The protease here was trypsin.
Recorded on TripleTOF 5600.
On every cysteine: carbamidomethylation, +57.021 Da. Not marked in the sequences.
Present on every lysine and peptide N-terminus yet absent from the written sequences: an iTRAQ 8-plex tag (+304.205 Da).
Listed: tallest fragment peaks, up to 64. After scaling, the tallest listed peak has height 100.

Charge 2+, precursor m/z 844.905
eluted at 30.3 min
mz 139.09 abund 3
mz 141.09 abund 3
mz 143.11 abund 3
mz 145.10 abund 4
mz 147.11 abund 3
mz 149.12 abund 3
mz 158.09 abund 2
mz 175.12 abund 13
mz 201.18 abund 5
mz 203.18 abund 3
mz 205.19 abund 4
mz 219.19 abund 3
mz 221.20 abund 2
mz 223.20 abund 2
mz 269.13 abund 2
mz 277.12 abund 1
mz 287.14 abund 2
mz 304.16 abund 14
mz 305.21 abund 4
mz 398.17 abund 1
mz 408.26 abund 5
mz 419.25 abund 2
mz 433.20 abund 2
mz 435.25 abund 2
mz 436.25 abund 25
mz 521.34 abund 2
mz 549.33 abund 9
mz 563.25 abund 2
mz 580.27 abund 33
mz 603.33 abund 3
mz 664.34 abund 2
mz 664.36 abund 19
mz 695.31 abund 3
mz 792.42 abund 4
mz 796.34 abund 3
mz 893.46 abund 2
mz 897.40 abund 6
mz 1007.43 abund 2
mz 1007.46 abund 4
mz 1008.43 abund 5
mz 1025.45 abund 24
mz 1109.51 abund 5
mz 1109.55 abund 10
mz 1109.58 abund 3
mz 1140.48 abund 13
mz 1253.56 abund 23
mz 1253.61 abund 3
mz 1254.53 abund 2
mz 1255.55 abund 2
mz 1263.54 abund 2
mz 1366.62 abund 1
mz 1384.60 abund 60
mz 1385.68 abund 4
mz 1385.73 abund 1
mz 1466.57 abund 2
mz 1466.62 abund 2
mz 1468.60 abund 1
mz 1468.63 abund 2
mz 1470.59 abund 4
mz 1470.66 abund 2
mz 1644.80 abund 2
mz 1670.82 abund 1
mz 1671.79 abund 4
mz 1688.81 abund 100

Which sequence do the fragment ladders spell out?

The 2+ precursor ion, m/z 844.905, has neutral mass 1687.795 Da.

In the y series, reading runs from the C-terminus and begins at water plus a proton (19.018):
y1 175.12: +156.10 = R
y2 304.16: +129.04 = E
y3 433.20: +129.04 = E
y4 580.27: +147.07 = F
y5 695.31: +115.04 = D
y6 796.34: +101.03 = T
y7 897.40: +101.06 = T
y8 1025.45: +128.05 = Q
y9 1140.48: +115.03 = D
y10 1253.56: +113.08 = L/I
The whole peptide (MH+) lies 435.24 above the last y ion, matching M with the terminal +304.21

b ions: N-terminus first, starting mass one proton (1.007):
b1 436.25: +435.24 = M with the terminal +304.21
b2 549.33: +113.08 = L/I
b3 664.36: +115.03 = D
b4 792.42: +128.06 = Q
b5 893.46: +101.04 = T
b7 1109.55: +216.09 = a gap that fits D + T, or E + S (order open)

The matched peptide reads MLDQTTDFEER and has a calculated mass of 1687.803 Da. The steps do not tell L from I, so the letters chosen there are not shown by the ladders.

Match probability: 99%
Peak assignments: parent 1688.81 | y4 580.27 | b1 436.25 | y8 1025.45 | y10 1253.56 | b3 664.36 | y2 304.16 | y1 175.12 | y9 1140.48 | b7 1109.55 | b2 549.33 | y7 897.40 | a1 408.26 | y8-NH3 1008.43 | whole tag 305.21 | b4 792.42 | y6 796.34 | y5 695.31 | a2 521.34 | y2-NH3 287.14 | b5 893.46 | y1-NH3 158.09 | y3 433.20 | y8-H2O 1007.43 | y4-NH3 563.25 | int FE 277.12